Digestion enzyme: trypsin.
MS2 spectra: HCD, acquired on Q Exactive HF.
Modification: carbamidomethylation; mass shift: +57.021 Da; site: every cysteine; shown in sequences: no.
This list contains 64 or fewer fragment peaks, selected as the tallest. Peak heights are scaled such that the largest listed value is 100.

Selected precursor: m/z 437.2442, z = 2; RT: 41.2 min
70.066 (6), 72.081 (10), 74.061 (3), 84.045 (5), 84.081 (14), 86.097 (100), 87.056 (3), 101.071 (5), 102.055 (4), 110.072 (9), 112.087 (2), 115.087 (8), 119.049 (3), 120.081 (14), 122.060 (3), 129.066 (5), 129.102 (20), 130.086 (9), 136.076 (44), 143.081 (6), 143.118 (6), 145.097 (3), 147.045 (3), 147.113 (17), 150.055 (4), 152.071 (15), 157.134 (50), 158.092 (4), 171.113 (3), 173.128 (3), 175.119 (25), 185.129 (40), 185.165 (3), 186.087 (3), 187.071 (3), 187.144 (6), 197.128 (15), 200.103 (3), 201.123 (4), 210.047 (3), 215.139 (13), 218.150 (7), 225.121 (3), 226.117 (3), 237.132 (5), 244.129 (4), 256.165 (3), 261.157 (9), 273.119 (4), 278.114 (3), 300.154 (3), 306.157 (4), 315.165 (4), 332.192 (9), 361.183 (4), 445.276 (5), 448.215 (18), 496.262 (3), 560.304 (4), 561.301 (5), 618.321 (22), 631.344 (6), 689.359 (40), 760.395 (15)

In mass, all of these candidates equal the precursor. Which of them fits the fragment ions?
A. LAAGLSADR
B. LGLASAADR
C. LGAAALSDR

Final answer: A, LAAGLSADR.

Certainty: confident
Annotation:
ion	m/z
immonium L/I	86.097
AG-CO internal	101.071
immonium R-NH3	112.087
AA-CO internal	115.087
AG internal	129.066
AA internal	143.081
GL-CO internal	143.118
a2	157.134
y1-NH3	158.092
GL internal	171.113
LS-CO internal	173.128
y1	175.119
b2	185.129
AD internal	187.071
AAG internal	200.103
LS internal	201.123
b3	256.165
y2-NH3	273.119
y3	361.183
y4	448.215
y5	561.301
y6	618.321
y7	689.359
y8	760.395